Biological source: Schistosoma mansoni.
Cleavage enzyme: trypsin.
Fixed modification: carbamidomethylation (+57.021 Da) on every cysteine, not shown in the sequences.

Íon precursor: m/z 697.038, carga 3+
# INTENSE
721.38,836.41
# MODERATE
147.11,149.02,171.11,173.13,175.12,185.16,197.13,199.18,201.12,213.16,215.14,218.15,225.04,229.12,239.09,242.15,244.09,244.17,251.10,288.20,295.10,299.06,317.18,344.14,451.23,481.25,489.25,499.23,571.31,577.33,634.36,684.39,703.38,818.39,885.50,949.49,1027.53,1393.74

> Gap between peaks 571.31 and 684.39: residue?
Subtraction gives 113.08, which matches the residue mass of leucine or isoleucine (L/I) (113.08).

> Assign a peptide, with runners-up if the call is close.
- DKDVLIVEDLLDSGTTLSR | 99%

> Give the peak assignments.
836.41 y8
721.38 y7
175.12 y1
949.49 y9
201.12 int. LS
1027.53 b9
229.12 int. VE
634.36 y6
818.39 y8-H2O
684.39 b6
173.13 int. LS-CO
571.31 b5
185.16 int. VL-CO
215.14 int. TL
577.33 y5
344.14 int. VED
213.16 int. VL
197.13 int. TL-H2O
703.38 y13++

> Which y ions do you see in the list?
y1, y5, y6, y7, y8, y9 and y13.

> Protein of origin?
Hypoxanthine-guanine phosphoribosyltransferase,putative (G4LWQ1), residues 132 to 150.

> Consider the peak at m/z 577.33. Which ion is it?
mz=577.33; ion=y5; description=the last 5 residues (TTLSR), charge 1+